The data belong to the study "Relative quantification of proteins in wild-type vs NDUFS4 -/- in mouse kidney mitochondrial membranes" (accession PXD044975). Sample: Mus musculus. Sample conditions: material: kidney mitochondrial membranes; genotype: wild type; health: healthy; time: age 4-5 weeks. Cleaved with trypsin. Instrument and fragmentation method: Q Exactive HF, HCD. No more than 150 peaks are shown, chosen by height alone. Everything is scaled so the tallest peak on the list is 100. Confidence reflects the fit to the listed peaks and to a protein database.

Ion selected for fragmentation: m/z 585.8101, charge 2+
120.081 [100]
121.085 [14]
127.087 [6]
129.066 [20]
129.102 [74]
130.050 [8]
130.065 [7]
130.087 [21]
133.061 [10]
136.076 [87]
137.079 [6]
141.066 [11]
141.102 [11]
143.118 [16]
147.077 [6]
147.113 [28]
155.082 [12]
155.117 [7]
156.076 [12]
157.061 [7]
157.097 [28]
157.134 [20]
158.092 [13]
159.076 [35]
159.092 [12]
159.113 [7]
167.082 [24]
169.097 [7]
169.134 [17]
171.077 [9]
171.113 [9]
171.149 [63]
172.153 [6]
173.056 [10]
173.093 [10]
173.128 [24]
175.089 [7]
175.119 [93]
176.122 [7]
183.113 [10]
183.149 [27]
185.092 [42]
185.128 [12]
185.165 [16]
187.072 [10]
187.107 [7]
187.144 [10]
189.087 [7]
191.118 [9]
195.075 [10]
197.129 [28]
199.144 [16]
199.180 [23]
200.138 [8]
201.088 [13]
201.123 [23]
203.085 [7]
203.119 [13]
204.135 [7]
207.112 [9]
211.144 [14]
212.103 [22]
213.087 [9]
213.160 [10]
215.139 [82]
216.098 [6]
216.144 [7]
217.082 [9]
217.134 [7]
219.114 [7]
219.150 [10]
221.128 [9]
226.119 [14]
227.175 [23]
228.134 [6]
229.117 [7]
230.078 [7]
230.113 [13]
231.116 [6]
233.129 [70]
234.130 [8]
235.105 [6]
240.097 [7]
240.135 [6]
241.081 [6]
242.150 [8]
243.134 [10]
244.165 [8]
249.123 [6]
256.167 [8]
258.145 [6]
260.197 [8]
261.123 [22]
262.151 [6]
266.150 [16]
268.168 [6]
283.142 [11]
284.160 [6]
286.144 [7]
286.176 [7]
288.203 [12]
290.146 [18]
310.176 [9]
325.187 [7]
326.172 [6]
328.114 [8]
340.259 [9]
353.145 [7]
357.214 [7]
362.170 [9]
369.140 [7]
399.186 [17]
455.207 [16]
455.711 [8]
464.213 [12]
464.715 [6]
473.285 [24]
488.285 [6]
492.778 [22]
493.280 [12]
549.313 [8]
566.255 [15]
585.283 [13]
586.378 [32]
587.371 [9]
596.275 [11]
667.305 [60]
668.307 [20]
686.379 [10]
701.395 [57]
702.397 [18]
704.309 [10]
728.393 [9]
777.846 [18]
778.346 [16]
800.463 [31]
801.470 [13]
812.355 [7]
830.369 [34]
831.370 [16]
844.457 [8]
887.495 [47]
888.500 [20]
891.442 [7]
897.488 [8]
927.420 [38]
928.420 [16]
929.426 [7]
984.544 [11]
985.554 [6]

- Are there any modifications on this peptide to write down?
  No, there is none to report.

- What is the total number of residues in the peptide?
  Length: 11 residues.

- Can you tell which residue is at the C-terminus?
  Arginine, symbol R.

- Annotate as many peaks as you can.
  y1 = 175.12; y2 = 288.20; y4 = 473.29; y6 = 701.40; y7 = 800.46; y8 = 887.50; y9 = 984.54; y9++ = 492.78; b2 = 187.07; y1-NH3 = 158.09; b4-H2O = 353.15; a2 = 159.08; y1 isotope = 176.12; y9++ isotope = 493.28; y6 isotope = 702.40; y7 isotope = 801.47; y8 isotope = 888.50; y9 isotope = 985.55

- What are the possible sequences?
  DAPSVDIANIR (almost certain)

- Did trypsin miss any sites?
  Zero missed sites.

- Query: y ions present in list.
  y1, y2, y4, y6, y7, y8 and y9.